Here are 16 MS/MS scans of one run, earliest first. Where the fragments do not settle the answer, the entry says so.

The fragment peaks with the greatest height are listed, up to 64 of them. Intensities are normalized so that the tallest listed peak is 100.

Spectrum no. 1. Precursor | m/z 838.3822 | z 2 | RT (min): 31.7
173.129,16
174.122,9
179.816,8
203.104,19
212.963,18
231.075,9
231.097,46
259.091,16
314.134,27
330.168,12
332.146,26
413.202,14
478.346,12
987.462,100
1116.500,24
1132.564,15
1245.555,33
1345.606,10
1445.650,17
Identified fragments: 987.46 y9, 1116.50 y10 +E, 1245.56 y11 +E, 1445.65 y13 +TV, 231.10 b2 +TE, 332.15 b3 +T, 314.13 b3-H2O, 413.20 b4-H2O, 203.10 a2, 259.09 internal EE, 330.17 internal ETV
Likeliest peptide: TETVEEPAE(me)EEEAAK, probability 10% / TETVEEPAEE(me)EEAAK, probability 10% / TETVEEPAEEE(me)EAAK, probability 10% / TETVEEPAEEEE(me)AAK, probability 10%
Too few site-determining ions to place the modification firmly.

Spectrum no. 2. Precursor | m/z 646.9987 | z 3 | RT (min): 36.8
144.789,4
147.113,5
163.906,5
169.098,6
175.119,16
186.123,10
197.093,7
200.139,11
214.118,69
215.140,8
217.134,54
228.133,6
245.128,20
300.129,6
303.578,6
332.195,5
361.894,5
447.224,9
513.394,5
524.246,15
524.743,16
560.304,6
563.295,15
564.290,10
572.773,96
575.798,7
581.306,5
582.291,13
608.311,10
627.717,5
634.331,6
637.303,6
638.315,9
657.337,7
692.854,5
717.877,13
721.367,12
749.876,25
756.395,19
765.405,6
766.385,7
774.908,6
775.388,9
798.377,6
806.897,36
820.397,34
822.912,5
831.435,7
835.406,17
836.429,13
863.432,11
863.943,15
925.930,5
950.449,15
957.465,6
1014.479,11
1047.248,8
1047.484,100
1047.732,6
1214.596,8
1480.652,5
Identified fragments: 175.12 y1 +R, 820.40 y8, 957.47 y9 +H, 1014.48 y10 +G, 564.29 y11++ +L, 1214.60 y12 +S, 657.34 y13++ +V, 692.85 y14++ +A, 721.37 y15++ +G, 749.88 y16++ +G, 806.90 y17++ +N, 863.43 y18++ +I, 214.12 b2 +VN, 560.30 b12++, 775.39 b16++, 717.88 y16-CH4SO++, 798.38 y17-NH3++, 831.44 y18-CH4SO++, 197.09 b2-NH3, 608.31 b7-H2O, 766.39 b16-H2O++, 186.12 a2, 228.13 internal GAV, 300.13 internal NGGA
Likeliest peptide: VNINGGAVSLGHP(ox)IGM(ox)SGAR, probability 70%

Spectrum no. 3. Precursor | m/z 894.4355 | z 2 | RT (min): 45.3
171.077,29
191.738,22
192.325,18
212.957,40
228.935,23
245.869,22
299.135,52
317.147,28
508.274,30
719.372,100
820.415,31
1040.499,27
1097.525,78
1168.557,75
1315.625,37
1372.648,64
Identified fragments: 508.27 y4, 719.37 y6 +PN, 820.42 y7 +T, 1040.50 y9 +GY, 1097.53 y10 +G, 1168.56 y11 +A, 1315.63 y12 +F, 1372.65 y13 +G, 317.15 b3 +STQ, 171.08 b2-H2O, 299.14 b3-H2O
Likeliest peptide: STQVGFAGGYTPNPTYK, probability 99%
Mods: none; Elemental formula: C81H118N20O26; Calculated mass: 1786.8526 Da; Matched intensity: 82%; Cleavages seen: 9 of 16; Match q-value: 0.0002; From protein: Mitochondrial peptide methionine sulfoxide reductase (MSRA, P54149)

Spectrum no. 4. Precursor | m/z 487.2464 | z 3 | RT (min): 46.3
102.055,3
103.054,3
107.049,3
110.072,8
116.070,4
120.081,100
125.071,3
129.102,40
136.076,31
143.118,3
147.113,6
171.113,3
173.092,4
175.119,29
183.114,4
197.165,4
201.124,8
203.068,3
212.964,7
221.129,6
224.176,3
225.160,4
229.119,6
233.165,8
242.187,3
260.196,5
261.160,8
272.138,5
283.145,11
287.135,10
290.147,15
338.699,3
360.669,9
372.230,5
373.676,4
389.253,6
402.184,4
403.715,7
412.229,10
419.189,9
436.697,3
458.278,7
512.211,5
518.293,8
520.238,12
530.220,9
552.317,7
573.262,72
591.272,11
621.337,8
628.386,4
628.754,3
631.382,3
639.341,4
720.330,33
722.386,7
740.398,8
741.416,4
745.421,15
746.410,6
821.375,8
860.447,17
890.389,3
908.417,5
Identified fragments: no assignments
Likeliest peptide: no peptide assigned

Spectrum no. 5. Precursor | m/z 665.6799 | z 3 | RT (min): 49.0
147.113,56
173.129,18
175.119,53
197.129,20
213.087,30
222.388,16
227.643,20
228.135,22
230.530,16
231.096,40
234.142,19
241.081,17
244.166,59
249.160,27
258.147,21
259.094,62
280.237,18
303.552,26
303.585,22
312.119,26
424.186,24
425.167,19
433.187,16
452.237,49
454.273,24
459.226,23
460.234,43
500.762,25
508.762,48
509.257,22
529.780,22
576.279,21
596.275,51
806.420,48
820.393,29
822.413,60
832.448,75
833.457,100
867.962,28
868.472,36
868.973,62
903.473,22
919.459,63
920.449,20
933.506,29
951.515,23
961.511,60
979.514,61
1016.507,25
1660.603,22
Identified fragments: 175.12 y1 +R, 509.26 y5, 596.28 y6 +S, 822.41 y8 +P(ox)I, 919.46 y9 +P, 460.23 y9++, 1016.51 y10 +P, 508.76 y10++, 833.46 y16++, 868.97 y17++ +A, 933.51 y18++ +E, 259.09 b2 +EE, 979.51 b9, 241.08 b2-H2O, 312.12 b3-H2O, 961.51 b9-H2O, 529.78 b10-H2O++, 231.10 a2, 197.13 internal PV, 258.15 internal ISG
Likeliest peptide: EEAPSLRPVPPP(ox)ISGGGYR, probability 35% / EEAPSLRPVPP(ox)PISGGGYR, probability 25% / EEAPSLRPVP(ox)PPISGGGYR, probability 15%
Too few site-determining ions to place the modification firmly.

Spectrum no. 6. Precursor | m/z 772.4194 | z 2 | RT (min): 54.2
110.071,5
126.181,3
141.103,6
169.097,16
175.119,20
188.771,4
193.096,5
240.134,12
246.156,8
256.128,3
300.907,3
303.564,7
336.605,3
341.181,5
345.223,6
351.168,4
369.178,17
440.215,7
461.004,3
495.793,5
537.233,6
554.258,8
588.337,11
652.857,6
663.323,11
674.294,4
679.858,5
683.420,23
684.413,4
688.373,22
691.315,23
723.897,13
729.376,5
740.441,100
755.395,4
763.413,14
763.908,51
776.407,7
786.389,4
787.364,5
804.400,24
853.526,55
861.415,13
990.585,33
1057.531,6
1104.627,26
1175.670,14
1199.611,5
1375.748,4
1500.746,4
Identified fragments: 175.12 y1 +R, 246.16 y2 +A, 345.22 y3 +V, 683.42 y6 +PLQ, 740.44 y7 +G, 853.53 y8 +L, 990.59 y9 +H, 495.79 y9++, 1104.63 y10 +N, 1175.67 y11 +A, 588.34 y11++, 652.86 y12++ +E, 1375.75 y13 +A, 688.37 y13++, 723.90 y14++ +A, 169.10 b2 +PA, 240.13 b3 +A, 369.18 b4 +E, 440.22 b5 +A, 554.26 b6 +N, 691.32 b7 +H, 804.40 b8 +L, 861.42 b9 +G, 1199.61 b12 +PLQ, 679.86 y13-NH3++, 351.17 b4-H2O, 537.23 b6-NH3, 674.29 b7-NH3, 786.39 b8-H2O, 141.10 a2, 341.18 a4, 663.32 a7, 776.41 a8, 763.41 p-H2O++, 763.91 p-NH3++, 110.07 imm H
Likeliest peptide: PAAEANHLGPLQVAR, probability 99%
Mods: none; Elemental formula: C67H110N22O20; Calculated mass: 1542.8267 Da; Matched intensity: 91%; Cleavages seen: 12 of 14; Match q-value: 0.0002

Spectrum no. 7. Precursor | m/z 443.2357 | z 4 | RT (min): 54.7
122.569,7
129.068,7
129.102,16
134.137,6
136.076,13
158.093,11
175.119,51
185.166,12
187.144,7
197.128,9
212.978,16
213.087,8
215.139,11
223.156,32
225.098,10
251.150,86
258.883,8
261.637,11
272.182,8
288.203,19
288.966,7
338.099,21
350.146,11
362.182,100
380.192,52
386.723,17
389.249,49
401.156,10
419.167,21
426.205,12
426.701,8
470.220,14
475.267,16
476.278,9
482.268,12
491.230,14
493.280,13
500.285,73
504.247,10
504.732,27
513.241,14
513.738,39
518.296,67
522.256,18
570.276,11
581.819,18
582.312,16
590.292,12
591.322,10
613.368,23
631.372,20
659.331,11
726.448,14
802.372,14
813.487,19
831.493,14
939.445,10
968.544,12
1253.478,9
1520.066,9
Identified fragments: 175.12 y1 +R, 288.20 y2 +L, 389.25 y3 +T, 518.30 y4 +E, 631.37 y5 +I, 831.49 y7 +SI, 968.54 y8 +H, 251.15 b2 +HL, 380.19 b3 +E, 493.28 b4 +I, 590.29 b5 +N(-nh3), 802.37 b7 +PD, 939.45 b8 +H, 470.22 b8++, 513.74 b9++ +S, 570.28 b10++ +I, 158.09 y1-NH3, 500.29 y4-H2O, 613.37 y5-H2O, 726.45 y6-H2O, 813.49 y7-H2O, 581.82 y10-H2O++, 582.31 y10-NH3++, 362.18 b3-H2O, 475.27 b4-H2O, 504.73 b9-H2O++, 223.16 a2, 187.14 internal TL-CO, 197.13 internal TL-H2O, 213.09 internal PD, 215.14 internal TL, 225.10 internal HS, 350.15 internal PDH
Likeliest peptide: HLEIN(-nh3)PDHSIIETLR, probability 70%

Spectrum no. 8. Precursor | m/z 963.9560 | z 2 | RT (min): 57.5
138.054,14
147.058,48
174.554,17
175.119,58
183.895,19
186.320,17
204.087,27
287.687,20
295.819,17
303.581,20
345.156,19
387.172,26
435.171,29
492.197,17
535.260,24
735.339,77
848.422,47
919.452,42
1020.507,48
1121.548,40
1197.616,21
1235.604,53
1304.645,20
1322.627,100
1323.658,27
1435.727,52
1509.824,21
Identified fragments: 175.12 y1 +R, 535.26 y4 +AW(diox)A, 735.34 y6 +AE, 848.42 y7 +I, 919.45 y8 +A, 1020.51 y9 +T, 1121.55 y10 +T, 1235.60 y11 +N, 1322.63 y12 +S, 1435.73 y13 +L, 345.16 b3 +AVC(pam), 492.20 b4 +M(ox), 1304.65 y12-H2O, 435.17 internal C(pam)M(ox)L
Likeliest peptide: AVC(pam)M(ox)LSNTTAIAEAW(diox)AR, probability 85%
Mods: propionamide on C3, oxidation on M4 and dioxidation on W15; Elemental formula: C80H131N23O28S2; Calculated mass: 1925.8975 Da; Matched intensity: 68%; Cleavages seen: 11 of 16; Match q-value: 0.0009

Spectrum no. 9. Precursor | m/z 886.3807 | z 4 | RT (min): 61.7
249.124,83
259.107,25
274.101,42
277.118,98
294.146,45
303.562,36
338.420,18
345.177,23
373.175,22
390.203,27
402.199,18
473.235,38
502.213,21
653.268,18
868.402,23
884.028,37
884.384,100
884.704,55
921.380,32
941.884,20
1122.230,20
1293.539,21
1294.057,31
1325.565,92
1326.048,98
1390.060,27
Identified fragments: 294.15 y2 +M(ox)K, 1325.57 y23++, 884.03 y23+++, 1390.06 y24++ +E, 277.12 b2 +EF, 390.20 b3 +I, 345.18 y3-CH4SO, 402.20 y4-CH4SO, 259.11 b2-H2O, 473.24 b4-H2O, 249.12 a2, 274.10 internal TGD, 502.21 internal EEDK
Likeliest peptide: EFITGDVEPTDAESEWHSETEEEDKLAGDM(ox)K at M+2, probability 55%

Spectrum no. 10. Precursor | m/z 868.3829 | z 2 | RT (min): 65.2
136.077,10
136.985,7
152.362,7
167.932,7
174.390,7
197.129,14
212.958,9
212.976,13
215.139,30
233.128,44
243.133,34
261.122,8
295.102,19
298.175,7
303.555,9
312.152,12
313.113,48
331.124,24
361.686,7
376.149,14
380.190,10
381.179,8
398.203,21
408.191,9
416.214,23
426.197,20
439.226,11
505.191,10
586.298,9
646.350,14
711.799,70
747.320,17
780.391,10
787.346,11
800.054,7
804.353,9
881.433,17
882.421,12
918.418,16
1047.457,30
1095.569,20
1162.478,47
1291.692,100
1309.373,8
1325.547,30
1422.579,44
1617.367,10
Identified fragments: 439.23 y3 +YTR, 586.30 y4 +F, 804.35 y5 +W(diox), 918.42 y6 +N, 1047.46 y7 +E, 1162.48 y8 +D, 1325.55 y9 +Y, 1422.58 y10 +P, 711.80 y10++, 747.32 y11++ +A, 243.13 b2 +EL, 787.35 y5-NH3, 215.14 a2, 376.15 internal PYD, 505.19 internal PYDE, 136.08 imm Y
Likeliest peptide: ELAPYDENW(diox)FYTR, probability 90%
Mods: dioxidation on W9; Elemental formula: C80H106N18O26; Calculated mass: 1734.7526 Da; Matched intensity: 42%; Cleavages seen: 9 of 12; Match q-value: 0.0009; From protein: Small ribosomal subunit protein eS19 (RPS19, Q32PD5)

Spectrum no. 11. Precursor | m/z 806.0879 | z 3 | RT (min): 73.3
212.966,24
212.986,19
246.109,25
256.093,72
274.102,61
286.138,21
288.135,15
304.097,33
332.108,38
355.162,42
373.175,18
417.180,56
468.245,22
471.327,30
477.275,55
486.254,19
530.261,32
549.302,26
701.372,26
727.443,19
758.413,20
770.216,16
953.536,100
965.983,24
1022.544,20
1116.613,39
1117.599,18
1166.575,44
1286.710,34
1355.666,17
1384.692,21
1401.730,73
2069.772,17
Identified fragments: 471.33 y4, 727.44 y7 +GQA, 953.54 y9 +PE, 477.28 y9++, 1116.61 y10 +Y, 1286.71 y12 +GL, 1401.73 y13 +N(deam), 701.37 y13++, 965.98 y17++, 1022.54 y18++ +L, 274.10 b3 +DGT, 373.18 b4 +V, 486.25 b5 +L, 1384.69 y13-NH3, 256.09 b3-H2O, 355.16 b4-H2O, 468.25 b5-H2O, 246.11 a3, 286.14 internal IN(deam)G, 288.14 internal LC(pam), 304.10 internal C(pam)E, 417.18 internal LC(pam)E, 530.26 internal LC(pam)EL
Likeliest peptide: DGTVLC(pam)ELIN(deam)GLYPEGQAPVKK, probability 90%
Mods: propionamide on C6 and deamidation on N10; Elemental formula: C107H174N26O35S; Calculated mass: 2415.2356 Da; Matched intensity: 78%; Cleavages seen: 9 of 21; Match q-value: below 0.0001

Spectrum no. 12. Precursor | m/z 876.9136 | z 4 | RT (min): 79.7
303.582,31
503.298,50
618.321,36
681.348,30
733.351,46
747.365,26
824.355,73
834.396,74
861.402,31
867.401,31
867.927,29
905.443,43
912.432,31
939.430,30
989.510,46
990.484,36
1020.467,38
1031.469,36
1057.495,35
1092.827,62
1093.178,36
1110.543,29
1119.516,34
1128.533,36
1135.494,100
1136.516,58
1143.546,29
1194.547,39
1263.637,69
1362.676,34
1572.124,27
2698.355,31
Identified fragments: 503.30 y4, 618.32 y5 +D, 733.35 y6 +D, 834.40 y7 +T, 905.44 y8 +A, 1020.47 y9 +D, 1135.49 y10 +D, 990.48 b17++, 1119.52 b29+++
Likeliest peptide: NLSQILSDREEIAHNMQC(pam)TLDDATDDWGIK at M+2, probability 85%
Mods: propionamide on C18; Elemental formula: C146H232N42O54S2; Calculated mass: 3501.6140 Da; Matched intensity: 34%; Cleavages seen: 9 of 29; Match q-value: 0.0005; From protein: Stomatin (STOM, A0AAA9RSI1)

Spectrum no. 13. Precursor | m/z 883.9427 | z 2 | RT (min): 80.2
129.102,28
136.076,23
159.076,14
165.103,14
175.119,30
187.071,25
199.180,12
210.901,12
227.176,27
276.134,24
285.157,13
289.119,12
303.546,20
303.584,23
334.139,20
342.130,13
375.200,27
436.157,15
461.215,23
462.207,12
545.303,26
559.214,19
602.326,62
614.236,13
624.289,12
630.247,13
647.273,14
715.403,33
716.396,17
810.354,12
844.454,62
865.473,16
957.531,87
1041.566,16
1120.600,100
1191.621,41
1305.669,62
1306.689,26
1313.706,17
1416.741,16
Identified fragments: 175.12 y1 +R, 375.20 y3 +GE(me), 545.30 y5 +GL, 602.33 y6 +G, 715.40 y7 +L, 844.45 y8 +E, 957.53 y9 +L, 1120.60 y10 +Y, 1191.62 y11 +A, 1305.67 y12 +N, 187.07 b2 +DA, 334.14 b3 +F, 462.21 b4 +Q, 647.27 b6 +NA, 810.35 b7 +Y, 559.21 b5-NH3, 630.25 b6-NH3, 159.08 a2, 276.13 internal FQ, 285.16 internal GGLG, 461.22 internal AFQN, 136.08 imm Y
Likeliest peptide: DAFQNAYLELGGLGE(me)R, probability 90%
Mods: methylation on E15; Elemental formula: C78H119N21O26; Calculated mass: 1765.8635 Da; Matched intensity: 71%; Cleavages seen: 12 of 15; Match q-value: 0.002

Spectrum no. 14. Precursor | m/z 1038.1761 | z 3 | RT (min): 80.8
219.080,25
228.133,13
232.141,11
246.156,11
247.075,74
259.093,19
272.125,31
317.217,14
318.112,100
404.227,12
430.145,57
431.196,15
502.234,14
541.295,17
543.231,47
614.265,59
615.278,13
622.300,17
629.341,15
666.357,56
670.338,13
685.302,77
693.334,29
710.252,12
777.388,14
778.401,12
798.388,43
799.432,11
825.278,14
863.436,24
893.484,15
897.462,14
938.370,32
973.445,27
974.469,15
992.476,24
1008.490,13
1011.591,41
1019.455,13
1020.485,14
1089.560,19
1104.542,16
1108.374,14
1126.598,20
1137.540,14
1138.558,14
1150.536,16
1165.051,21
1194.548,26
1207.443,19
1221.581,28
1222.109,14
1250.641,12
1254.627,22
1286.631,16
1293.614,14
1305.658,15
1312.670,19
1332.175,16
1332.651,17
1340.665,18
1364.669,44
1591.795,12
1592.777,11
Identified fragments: 246.16 y2 +AR, 404.23 y4 +AS, 622.30 y6 +AM(ox), 693.33 y7 +A, 863.44 y9 +GI, 992.48 y10 +E, 1194.55 y12 +SD, 1293.61 y13 +V, 1222.11 y24++, 1286.63 y25++ +E, 1364.67 y27++ +GV, 272.13 b3 +AAE, 541.30 b6 +LGV, 670.34 b7 +E, 629.34 y7-CH4SO, 974.47 y10-H2O, 893.48 b10-H2O
Likeliest peptide: AAELGVELGAQ(deam)AISHLEEVSDEGIAAM(ox)ASAR, probability 60% / AAELGVELGAQAISHLEEVSDEGIAAM(ox)ASAR at M+1, probability 10%
Either deamidation, or the instrument picked a heavier isotope.

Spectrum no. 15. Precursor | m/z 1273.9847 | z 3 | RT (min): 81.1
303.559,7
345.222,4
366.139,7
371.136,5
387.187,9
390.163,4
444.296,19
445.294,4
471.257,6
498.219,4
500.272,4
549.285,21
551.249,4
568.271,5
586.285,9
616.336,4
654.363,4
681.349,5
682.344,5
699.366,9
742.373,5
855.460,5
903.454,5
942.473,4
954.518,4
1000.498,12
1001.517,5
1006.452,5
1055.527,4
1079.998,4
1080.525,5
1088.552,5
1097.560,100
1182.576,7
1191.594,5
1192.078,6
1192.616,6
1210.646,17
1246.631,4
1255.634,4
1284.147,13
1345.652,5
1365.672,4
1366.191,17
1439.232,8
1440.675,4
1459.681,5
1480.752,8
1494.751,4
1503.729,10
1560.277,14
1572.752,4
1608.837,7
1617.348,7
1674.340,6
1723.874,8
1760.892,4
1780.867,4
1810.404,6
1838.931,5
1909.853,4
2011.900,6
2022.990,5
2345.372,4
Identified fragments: 345.22 y3 +GIR, 444.30 y4 +V, 616.34 y6 +GD, 903.45 y9 +GTE, 1000.50 y10 +P, 1097.56 y11 +P, 549.29 y11++, 1210.65 y12 +L, 1480.75 y15 +GNV, 1723.87 y17 +DK, 1838.93 y18 +D, 1191.59 y23++, 1255.63 y24++ +Q, 1284.15 y25++ +G, 1365.67 y26++ +Y, 1439.23 y27++ +F, 1503.73 y28++ +E, 1560.28 y29++ +L, 1674.34 y31++ +DI, 471.26 b5, 586.29 b6 +D, 699.37 b7 +I, 1088.55 b10 +LEF, 1080.53 y11-NH3, 1192.62 y12-H2O, 1246.63 y24-H2O++, 1494.75 y28-H2O++, 568.27 b6-H2O, 681.35 b7-H2O, 682.34 b7-NH3, 387.19 internal TGLD
Likeliest peptide: AQTGLDILEFYGQTETVIDDKGNVLPPGTEGDVGIR at M+2, probability 99%
Mods: none; Elemental formula: C167H265N43O59; Calculated mass: 3816.9058 Da; Matched intensity: 66%; Cleavages seen: 19 of 35; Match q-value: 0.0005; From protein: medium-chain acyl-CoA ligase (ACSM2A, A7MBE6)

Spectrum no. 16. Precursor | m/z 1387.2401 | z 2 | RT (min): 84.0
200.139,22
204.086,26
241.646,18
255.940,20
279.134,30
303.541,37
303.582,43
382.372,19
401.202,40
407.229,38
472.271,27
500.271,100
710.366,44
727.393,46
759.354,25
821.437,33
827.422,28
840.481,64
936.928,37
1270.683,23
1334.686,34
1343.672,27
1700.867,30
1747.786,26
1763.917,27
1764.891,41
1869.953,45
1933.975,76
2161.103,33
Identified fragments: 279.13 y2 +PY, 407.23 y3 +K, 821.44 y7, 1334.69 y12, 1763.92 y17, 1933.98 y19 +GI, 2161.10 y21 +NI, 401.20 b4, 500.27 b5 +V, 727.39 b7 +IN, 840.48 b8 +I, 710.37 b7-NH3, 472.27 a5
Likeliest peptide: AITDVINIGIGGSDLGPLM(ox)VTEALKPY, probability 90%
Mods: oxidation on M19; Elemental formula: C124H205N29O40S; Calculated mass: 2772.4619 Da; Matched intensity: 56%; Cleavages seen: 10 of 26; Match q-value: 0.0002; From protein: Glucose-6-phosphate isomerase (GPI, Q3ZBD7)

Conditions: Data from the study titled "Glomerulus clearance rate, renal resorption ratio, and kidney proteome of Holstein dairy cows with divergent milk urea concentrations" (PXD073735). organism=Bos taurus. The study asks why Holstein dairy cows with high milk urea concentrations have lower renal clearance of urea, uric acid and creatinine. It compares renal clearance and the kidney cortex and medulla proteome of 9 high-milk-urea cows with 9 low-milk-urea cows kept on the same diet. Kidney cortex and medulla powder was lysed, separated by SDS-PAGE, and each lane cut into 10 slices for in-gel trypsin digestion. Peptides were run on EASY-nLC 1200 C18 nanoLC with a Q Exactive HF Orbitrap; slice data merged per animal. Conditions of this sample: strain: German Holstein; material: kidney cortex and medulla; medium: total mixed ration, 15% crude protein. Enzyme used for proteolysis: trypsin. Instrument of acquisition: Q Exactive HF.